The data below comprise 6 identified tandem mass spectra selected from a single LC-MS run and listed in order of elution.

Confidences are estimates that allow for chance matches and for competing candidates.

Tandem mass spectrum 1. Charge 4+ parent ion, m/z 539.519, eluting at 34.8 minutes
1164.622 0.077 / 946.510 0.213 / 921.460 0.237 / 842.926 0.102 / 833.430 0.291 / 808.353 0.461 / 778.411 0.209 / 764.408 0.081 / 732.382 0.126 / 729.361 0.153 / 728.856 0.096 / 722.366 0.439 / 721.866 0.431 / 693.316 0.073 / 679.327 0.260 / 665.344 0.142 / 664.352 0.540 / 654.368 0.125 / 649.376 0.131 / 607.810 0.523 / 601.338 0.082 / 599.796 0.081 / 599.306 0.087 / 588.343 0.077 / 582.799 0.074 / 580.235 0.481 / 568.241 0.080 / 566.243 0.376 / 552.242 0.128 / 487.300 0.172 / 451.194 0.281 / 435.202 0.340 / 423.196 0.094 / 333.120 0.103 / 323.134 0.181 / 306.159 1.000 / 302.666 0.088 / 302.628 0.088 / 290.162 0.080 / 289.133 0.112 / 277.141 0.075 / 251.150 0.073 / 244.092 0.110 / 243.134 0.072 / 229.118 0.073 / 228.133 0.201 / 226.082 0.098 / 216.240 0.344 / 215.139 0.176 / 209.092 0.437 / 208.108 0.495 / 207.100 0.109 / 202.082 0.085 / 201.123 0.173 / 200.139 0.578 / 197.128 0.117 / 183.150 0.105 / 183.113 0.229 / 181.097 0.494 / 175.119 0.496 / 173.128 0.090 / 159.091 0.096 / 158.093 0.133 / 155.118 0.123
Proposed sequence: QPNEELDLHRIEIMEMR selected as M+2 (near certain)
Formula: C90H149N27O30S2; Share of listed intensity explained: 63%; Bond coverage: 11 of 16
Matched peaks:
1164.622 0.077 [?] / 946.510 0.213 [?] / 921.460 0.237 [y7] / 842.926 0.102 [y13^2] / 833.430 0.291 [?] / 808.353 0.461 [b7-H2O] / 778.411 0.209 [y12^2] / 764.408 0.081 [?] / 732.382 0.126 [?] / 729.361 0.153 [b12-NH3^2] / 728.856 0.096 [b12-H2O^2] / 722.366 0.439 [y11^2+i] / 721.866 0.431 [y11^2] / 693.316 0.073 [b6-H2O] / 679.327 0.260 [y5] / 665.344 0.142 [?] / 664.352 0.540 [y10^2] / 654.368 0.125 [?] / 649.376 0.131 [?] / 607.810 0.523 [y9^2] / 601.338 0.082 [?] / 599.796 0.081 [?] / 599.306 0.087 [?] / 588.343 0.077 [?] / 582.799 0.074 [?] / 580.235 0.481 [b5-H2O] / 568.241 0.080 [?] / 566.243 0.376 [y4] / 552.242 0.128 [?] / 487.300 0.172 [?] / 451.194 0.281 [b4-H2O] / 435.202 0.340 [y3] / 423.196 0.094 [?] / 333.120 0.103 [?] / 323.134 0.181 [b3-NH3] / 306.159 1.000 [y2] / 302.666 0.088 [?] / 302.628 0.088 [?] / 290.162 0.080 [?] / 289.133 0.112 [y2-NH3] / 277.141 0.075 [?] / 251.150 0.073 [internal-LH] / 244.092 0.110 [internal-NE] / 243.134 0.072 [internal-EL] / 229.118 0.073 [internal-LD] / 228.133 0.201 [?] / 226.082 0.098 [internal-NE-H2O] / 216.240 0.344 [?] / 215.139 0.176 [internal-EL-CO] / 209.092 0.437 [b2-NH3] / 208.108 0.495 [b2-H2O] / 207.100 0.109 [?] / 202.082 0.085 [?] / 201.123 0.173 [internal-LD-CO] / 200.139 0.578 [?] / 197.128 0.117 [?] / 183.150 0.105 [?] / 183.113 0.229 [?] / 181.097 0.494 [?] / 175.119 0.496 [y1] / 173.128 0.090 [?] / 159.091 0.096 [?] / 158.093 0.133 [y1-NH3] / 155.118 0.123 [?]

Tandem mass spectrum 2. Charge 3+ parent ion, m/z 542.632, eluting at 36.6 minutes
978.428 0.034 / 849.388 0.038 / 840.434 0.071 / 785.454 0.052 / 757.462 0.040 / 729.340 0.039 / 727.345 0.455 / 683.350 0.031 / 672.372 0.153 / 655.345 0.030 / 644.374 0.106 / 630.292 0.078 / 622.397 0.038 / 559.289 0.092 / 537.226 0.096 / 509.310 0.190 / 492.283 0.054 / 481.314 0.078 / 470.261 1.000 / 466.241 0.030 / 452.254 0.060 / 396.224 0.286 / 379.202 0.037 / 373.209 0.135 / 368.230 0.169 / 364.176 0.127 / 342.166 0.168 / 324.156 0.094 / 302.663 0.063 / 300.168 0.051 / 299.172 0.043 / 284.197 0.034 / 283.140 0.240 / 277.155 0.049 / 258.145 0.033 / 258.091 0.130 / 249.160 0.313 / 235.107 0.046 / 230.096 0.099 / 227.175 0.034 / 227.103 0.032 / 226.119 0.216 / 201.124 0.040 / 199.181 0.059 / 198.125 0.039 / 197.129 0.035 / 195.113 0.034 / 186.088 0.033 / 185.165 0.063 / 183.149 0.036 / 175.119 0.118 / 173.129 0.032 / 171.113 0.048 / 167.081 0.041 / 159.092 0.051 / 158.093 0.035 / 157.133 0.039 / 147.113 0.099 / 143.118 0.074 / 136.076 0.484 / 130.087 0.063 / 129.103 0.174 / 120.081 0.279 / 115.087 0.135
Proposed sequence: YIPQGLIIPC[+57.0215]PPEK selected as M+1 (near certain)
Formula: C76H121N17O20S; Share of listed intensity explained: 75%; Bond coverage: 9 of 13
Matched peaks:
978.428 0.034 [?] / 849.388 0.038 [?] / 840.434 0.071 [y7] / 785.454 0.052 [b7] / 757.462 0.040 [a7] / 729.340 0.039 [?] / 727.345 0.455 [y6] / 683.350 0.031 [?] / 672.372 0.153 [b6] / 655.345 0.030 [b6-NH3] / 644.374 0.106 [a6] / 630.292 0.078 [y5] / 622.397 0.038 [internal-PQGLII] / 559.289 0.092 [b5] / 537.226 0.096 [?] / 509.310 0.190 [internal-PQGLI] / 492.283 0.054 [?] / 481.314 0.078 [?] / 470.261 1.000 [y4] / 466.241 0.030 [?] / 452.254 0.060 [y4-H2O] / 396.224 0.286 [internal-IPQG] / 379.202 0.037 [?] / 373.209 0.135 [y3] / 368.230 0.169 [?] / 364.176 0.127 [y6^2] / 342.166 0.168 [?] / 324.156 0.094 [internal-PPE] / 302.663 0.063 [?] / 300.168 0.051 [?] / 299.172 0.043 [internal-QGL] / 284.197 0.034 [internal-GLI] / 283.140 0.240 [internal-PQG] / 277.155 0.049 [b2] / 258.145 0.033 [y2-H2O] / 258.091 0.130 [internal-PC[+57.0215]] / 249.160 0.313 [a2] / 235.107 0.046 [?] / 230.096 0.099 [internal-PC[+57.0215]-CO] / 227.175 0.034 [internal-LI] / 227.103 0.032 [internal-PE] / 226.119 0.216 [internal-PQ] / 201.124 0.040 [?] / 199.181 0.059 [internal-LI-CO] / 198.125 0.039 [internal-PQ-CO] / 197.129 0.035 [?] / 195.113 0.034 [internal-PP] / 186.088 0.033 [internal-QG] / 185.165 0.063 [?] / 183.149 0.036 [?] / 175.119 0.118 [?] / 173.129 0.032 [?] / 171.113 0.048 [internal-GL] / 167.081 0.041 [?] / 159.092 0.051 [?] / 158.093 0.035 [internal-QG-CO] / 157.133 0.039 [?] / 147.113 0.099 [y1] / 143.118 0.074 [internal-GL-CO] / 136.076 0.484 [immonium Y] / 130.087 0.063 [y1-NH3] / 129.103 0.174 [y1-H2O] / 120.081 0.279 [?] / 115.087 0.135 [?]

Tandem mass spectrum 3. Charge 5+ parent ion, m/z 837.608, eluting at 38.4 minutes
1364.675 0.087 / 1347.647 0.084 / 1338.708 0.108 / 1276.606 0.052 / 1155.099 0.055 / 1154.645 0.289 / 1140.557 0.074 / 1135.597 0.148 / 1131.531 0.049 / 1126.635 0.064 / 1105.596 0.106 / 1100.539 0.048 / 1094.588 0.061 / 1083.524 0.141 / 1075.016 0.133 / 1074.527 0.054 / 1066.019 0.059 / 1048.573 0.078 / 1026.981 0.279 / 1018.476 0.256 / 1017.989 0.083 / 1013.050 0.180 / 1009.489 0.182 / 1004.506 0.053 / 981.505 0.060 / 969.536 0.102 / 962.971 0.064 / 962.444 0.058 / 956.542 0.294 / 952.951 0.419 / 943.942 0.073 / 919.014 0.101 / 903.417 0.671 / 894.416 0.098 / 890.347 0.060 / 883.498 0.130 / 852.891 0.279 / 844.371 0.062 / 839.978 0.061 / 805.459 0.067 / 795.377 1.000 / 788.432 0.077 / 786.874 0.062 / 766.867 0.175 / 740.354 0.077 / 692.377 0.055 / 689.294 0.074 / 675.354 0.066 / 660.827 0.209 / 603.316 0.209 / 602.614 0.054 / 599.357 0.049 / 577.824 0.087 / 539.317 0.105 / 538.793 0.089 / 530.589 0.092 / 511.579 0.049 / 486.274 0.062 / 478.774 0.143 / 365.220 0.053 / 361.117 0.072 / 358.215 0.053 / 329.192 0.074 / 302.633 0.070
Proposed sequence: QLVDHVLTEEEAKAEC[+57.0215]AEILVTDGPDDEGKMFQRPGR selected as M+1 (very likely)
Formula: C177H284N50O63S2; Share of listed intensity explained: 64%; Bond coverage: 14 of 36
Matched peaks:
1364.675 0.087 [b12] / 1347.647 0.084 [b12-NH3] / 1338.708 0.108 [?] / 1276.606 0.052 [b11-NH3] / 1155.099 0.055 [?] / 1154.645 0.289 [?] / 1140.557 0.074 [?] / 1135.597 0.148 [?] / 1131.531 0.049 [?] / 1126.635 0.064 [?] / 1105.596 0.106 [?] / 1100.539 0.048 [?] / 1094.588 0.061 [?] / 1083.524 0.141 [b19^2] / 1075.016 0.133 [b19-NH3^2] / 1074.527 0.054 [b19-H2O^2] / 1066.019 0.059 [y19^2] / 1048.573 0.078 [?] / 1026.981 0.279 [b18^2] / 1018.476 0.256 [b18-NH3^2] / 1017.989 0.083 [b18-H2O^2] / 1013.050 0.180 [?] / 1009.489 0.182 [y18^2] / 1004.506 0.053 [?] / 981.505 0.060 [?] / 969.536 0.102 [?] / 962.971 0.064 [?] / 962.444 0.058 [?] / 956.542 0.294 [?] / 952.951 0.419 [y17^2] / 943.942 0.073 [y17-H2O^2] / 919.014 0.101 [?] / 903.417 0.671 [y16^2] / 894.416 0.098 [y16-H2O^2] / 890.347 0.060 [?] / 883.498 0.130 [?] / 852.891 0.279 [y15^2] / 844.371 0.062 [y15-NH3^2] / 839.978 0.061 [?] / 805.459 0.067 [b7] / 795.377 1.000 [y14^2] / 788.432 0.077 [b7-NH3] / 786.874 0.062 [y14-NH3^2] / 766.867 0.175 [y13^2] / 740.354 0.077 [?] / 692.377 0.055 [b6] / 689.294 0.074 [?] / 675.354 0.066 [b6-NH3] / 660.827 0.209 [y11^2] / 603.316 0.209 [y10^2] / 602.614 0.054 [y16^3] / 599.357 0.049 [?] / 577.824 0.087 [?] / 539.317 0.105 [?] / 538.793 0.089 [y9^2] / 530.589 0.092 [y14^3] / 511.579 0.049 [y13^3] / 486.274 0.062 [?] / 478.774 0.143 [?] / 365.220 0.053 [?] / 361.117 0.072 [internal-AEC[+57.0215]] / 358.215 0.053 [?] / 329.192 0.074 [y3] / 302.633 0.070 [?]

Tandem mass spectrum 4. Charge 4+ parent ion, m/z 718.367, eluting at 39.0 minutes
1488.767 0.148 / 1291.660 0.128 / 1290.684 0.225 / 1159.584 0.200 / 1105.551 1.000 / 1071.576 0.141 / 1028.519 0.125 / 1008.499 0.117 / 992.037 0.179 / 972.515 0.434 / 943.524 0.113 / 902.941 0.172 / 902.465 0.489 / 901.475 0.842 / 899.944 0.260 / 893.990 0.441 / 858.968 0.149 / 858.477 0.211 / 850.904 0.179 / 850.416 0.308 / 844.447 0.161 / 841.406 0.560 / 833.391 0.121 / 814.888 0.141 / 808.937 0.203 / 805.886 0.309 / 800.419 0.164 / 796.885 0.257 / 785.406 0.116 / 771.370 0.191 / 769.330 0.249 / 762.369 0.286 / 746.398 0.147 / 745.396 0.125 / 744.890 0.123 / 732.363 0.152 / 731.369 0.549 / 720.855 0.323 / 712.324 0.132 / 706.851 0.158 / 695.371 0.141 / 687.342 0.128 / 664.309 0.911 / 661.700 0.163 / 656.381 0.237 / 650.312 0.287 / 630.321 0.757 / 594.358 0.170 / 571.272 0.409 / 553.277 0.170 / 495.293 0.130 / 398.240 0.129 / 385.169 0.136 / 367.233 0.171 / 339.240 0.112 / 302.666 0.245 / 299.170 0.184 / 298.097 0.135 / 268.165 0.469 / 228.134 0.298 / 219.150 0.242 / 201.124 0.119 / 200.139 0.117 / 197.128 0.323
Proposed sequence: RFQQQHMANWITSAVVAGITPTQER selected as M+1 (near certain)
Formula: C125H197N39O37S; Share of listed intensity explained: 42%; Bond coverage: 12 of 24
Matched peaks:
1488.767 0.148 [?] / 1291.660 0.128 [?] / 1290.684 0.225 [?] / 1159.584 0.200 [?] / 1105.551 1.000 [?] / 1071.576 0.141 [y10] / 1028.519 0.125 [?] / 1008.499 0.117 [?] / 992.037 0.179 [?] / 972.515 0.434 [y9] / 943.524 0.113 [?] / 902.941 0.172 [?] / 902.465 0.489 [?] / 901.475 0.842 [y8] / 899.944 0.260 [b15^2] / 893.990 0.441 [?] / 858.968 0.149 [?] / 858.477 0.211 [?] / 850.904 0.179 [?] / 850.416 0.308 [b14^2] / 844.447 0.161 [y7] / 841.406 0.560 [b14-H2O^2] / 833.391 0.121 [?] / 814.888 0.141 [b13^2] / 808.937 0.203 [?] / 805.886 0.309 [b13-H2O^2] / 800.419 0.164 [?] / 796.885 0.257 [?] / 785.406 0.116 [?] / 771.370 0.191 [b12^2] / 769.330 0.249 [?] / 762.369 0.286 [b12-H2O^2] / 746.398 0.147 [?] / 745.396 0.125 [?] / 744.890 0.123 [?] / 732.363 0.152 [?] / 731.369 0.549 [y6] / 720.855 0.323 [b11^2] / 712.324 0.132 [b11-NH3^2] / 706.851 0.158 [?] / 695.371 0.141 [?] / 687.342 0.128 [?] / 664.309 0.911 [b10^2] / 661.700 0.163 [?] / 656.381 0.237 [?] / 650.312 0.287 [?] / 630.321 0.757 [y5] / 594.358 0.170 [?] / 571.272 0.409 [b9^2] / 553.277 0.170 [?] / 495.293 0.130 [?] / 398.240 0.129 [?] / 385.169 0.136 [?] / 367.233 0.171 [?] / 339.240 0.112 [?] / 302.666 0.245 [?] / 299.170 0.184 [?] / 298.097 0.135 [?] / 268.165 0.469 [?] / 228.134 0.298 [internal-VAG] / 219.150 0.242 [?] / 201.124 0.119 [?] / 200.139 0.117 [?] / 197.128 0.323 [?]

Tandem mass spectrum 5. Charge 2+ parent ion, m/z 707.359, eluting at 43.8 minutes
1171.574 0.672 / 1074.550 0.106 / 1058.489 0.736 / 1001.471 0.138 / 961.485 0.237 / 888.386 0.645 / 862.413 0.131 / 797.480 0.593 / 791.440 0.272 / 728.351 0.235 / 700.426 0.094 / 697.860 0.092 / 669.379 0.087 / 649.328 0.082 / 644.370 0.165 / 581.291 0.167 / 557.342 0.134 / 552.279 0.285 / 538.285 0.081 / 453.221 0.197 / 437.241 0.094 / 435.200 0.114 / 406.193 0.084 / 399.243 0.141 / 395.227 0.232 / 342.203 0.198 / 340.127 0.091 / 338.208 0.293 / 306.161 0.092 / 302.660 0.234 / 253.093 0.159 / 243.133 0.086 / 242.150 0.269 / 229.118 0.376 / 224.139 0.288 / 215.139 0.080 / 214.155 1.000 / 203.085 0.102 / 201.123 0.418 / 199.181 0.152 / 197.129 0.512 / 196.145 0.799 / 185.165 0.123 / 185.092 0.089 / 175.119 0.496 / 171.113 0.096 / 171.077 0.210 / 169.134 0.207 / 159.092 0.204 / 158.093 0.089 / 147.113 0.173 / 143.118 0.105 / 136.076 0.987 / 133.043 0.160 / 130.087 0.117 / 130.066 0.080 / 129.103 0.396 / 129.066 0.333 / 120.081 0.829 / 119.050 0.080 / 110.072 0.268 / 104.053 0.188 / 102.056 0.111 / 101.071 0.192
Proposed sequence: QILGLC[+57.0215]FQFMR selected as M+1 (very likely)
Formula: C64H101N17O15S2; Share of listed intensity explained: 44%; Bond coverage: 9 of 10
Matched peaks:
1171.574 0.672 [y9] / 1074.550 0.106 [?] / 1058.489 0.736 [y8] / 1001.471 0.138 [y7] / 961.485 0.237 [?] / 888.386 0.645 [y6] / 862.413 0.131 [?] / 797.480 0.593 [?] / 791.440 0.272 [?] / 728.351 0.235 [y5] / 700.426 0.094 [?] / 697.860 0.092 [precursor-H2O^2] / 669.379 0.087 [?] / 649.328 0.082 [?] / 644.370 0.165 [?] / 581.291 0.167 [y4] / 557.342 0.134 [?] / 552.279 0.285 [?] / 538.285 0.081 [?] / 453.221 0.197 [y3] / 437.241 0.094 [?] / 435.200 0.114 [?] / 406.193 0.084 [?] / 399.243 0.141 [?] / 395.227 0.232 [b4-NH3] / 342.203 0.198 [?] / 340.127 0.091 [?] / 338.208 0.293 [b3-NH3] / 306.161 0.092 [y2] / 302.660 0.234 [?] / 253.093 0.159 [?] / 243.133 0.086 [?] / 242.150 0.269 [b2] / 229.118 0.376 [?] / 224.139 0.288 [b2-H2O] / 215.139 0.080 [?] / 214.155 1.000 [a2] / 203.085 0.102 [?] / 201.123 0.418 [?] / 199.181 0.152 [?] / 197.129 0.512 [?] / 196.145 0.799 [?] / 185.165 0.123 [?] / 185.092 0.089 [?] / 175.119 0.496 [y1] / 171.113 0.096 [internal-LG] / 171.077 0.210 [?] / 169.134 0.207 [?] / 159.092 0.204 [?] / 158.093 0.089 [y1-NH3] / 147.113 0.173 [?] / 143.118 0.105 [internal-LG-CO] / 136.076 0.987 [?] / 133.043 0.160 [immonium C(cam)] / 130.087 0.117 [?] / 130.066 0.080 [?] / 129.103 0.396 [?] / 129.066 0.333 [?] / 120.081 0.829 [immonium F] / 119.050 0.080 [?] / 110.072 0.268 [?] / 104.053 0.188 [immonium M] / 102.056 0.111 [?] / 101.071 0.192 [a1]

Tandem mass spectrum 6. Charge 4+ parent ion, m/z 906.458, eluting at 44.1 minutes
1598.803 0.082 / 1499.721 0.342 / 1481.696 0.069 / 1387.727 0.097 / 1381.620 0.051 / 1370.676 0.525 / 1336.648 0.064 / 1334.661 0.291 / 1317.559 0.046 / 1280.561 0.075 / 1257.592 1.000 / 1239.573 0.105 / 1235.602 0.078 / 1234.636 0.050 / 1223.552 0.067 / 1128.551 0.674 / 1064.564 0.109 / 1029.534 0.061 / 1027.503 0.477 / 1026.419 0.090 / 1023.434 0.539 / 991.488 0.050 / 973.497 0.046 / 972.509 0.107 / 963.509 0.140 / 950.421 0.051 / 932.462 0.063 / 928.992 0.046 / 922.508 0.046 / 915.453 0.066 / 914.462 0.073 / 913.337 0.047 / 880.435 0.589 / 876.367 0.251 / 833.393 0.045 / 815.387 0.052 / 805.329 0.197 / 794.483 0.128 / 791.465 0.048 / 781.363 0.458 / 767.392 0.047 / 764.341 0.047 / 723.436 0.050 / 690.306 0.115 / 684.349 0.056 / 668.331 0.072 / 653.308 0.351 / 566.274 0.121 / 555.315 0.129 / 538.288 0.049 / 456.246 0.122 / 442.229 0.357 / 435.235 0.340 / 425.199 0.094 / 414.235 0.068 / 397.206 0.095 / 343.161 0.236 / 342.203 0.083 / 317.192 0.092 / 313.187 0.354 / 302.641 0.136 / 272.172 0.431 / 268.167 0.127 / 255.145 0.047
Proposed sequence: GIITPHDSLGDEVPKTPVSIAITGSIFADEEDAAR selected as M+1 (very likely)
Formula: C158H253N41O56; Share of listed intensity explained: 20%; Bond coverage: 13 of 34
Matched peaks:
1598.803 0.082 [?] / 1499.721 0.342 [?] / 1481.696 0.069 [?] / 1387.727 0.097 [?] / 1381.620 0.051 [y13] / 1370.676 0.525 [?] / 1336.648 0.064 [?] / 1334.661 0.291 [b13] / 1317.559 0.046 [?] / 1280.561 0.075 [y12] / 1257.592 1.000 [?] / 1239.573 0.105 [?] / 1235.602 0.078 [b12] / 1234.636 0.050 [b25-H2O^2] / 1223.552 0.067 [y11] / 1128.551 0.674 [?] / 1064.564 0.109 [b21^2] / 1029.534 0.061 [?] / 1027.503 0.477 [?] / 1026.419 0.090 [?] / 1023.434 0.539 [y9] / 991.488 0.050 [?] / 973.497 0.046 [b10-H2O] / 972.509 0.107 [b19^2] / 963.509 0.140 [b19-H2O^2] / 950.421 0.051 [?] / 932.462 0.063 [?] / 928.992 0.046 [b18^2] / 922.508 0.046 [?] / 915.453 0.066 [?] / 914.462 0.073 [?] / 913.337 0.047 [?] / 880.435 0.589 [?] / 876.367 0.251 [y8] / 833.393 0.045 [?] / 815.387 0.052 [?] / 805.329 0.197 [y7] / 794.483 0.128 [?] / 791.465 0.048 [?] / 781.363 0.458 [?] / 767.392 0.047 [?] / 764.341 0.047 [?] / 723.436 0.050 [?] / 690.306 0.115 [y6] / 684.349 0.056 [?] / 668.331 0.072 [?] / 653.308 0.351 [?] / 566.274 0.121 [?] / 555.315 0.129 [?] / 538.288 0.049 [?] / 456.246 0.122 [?] / 442.229 0.357 [?] / 435.235 0.340 [?] / 425.199 0.094 [?] / 414.235 0.068 [?] / 397.206 0.095 [?] / 343.161 0.236 [?] / 342.203 0.083 [?] / 317.192 0.092 [y3] / 313.187 0.354 [?] / 302.641 0.136 [?] / 272.172 0.431 [?] / 268.167 0.127 [?] / 255.145 0.047 [?]

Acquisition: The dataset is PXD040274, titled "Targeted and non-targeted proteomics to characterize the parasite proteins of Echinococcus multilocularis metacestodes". Sample species: Echinococcus multilocularis. Sample details: material: metacestode vesicle tissue; method: nanoLC C18, Q Exactive, data-dependent label-free. Cleavage enzyme: trypsin. Precursor fragmentation: HCD.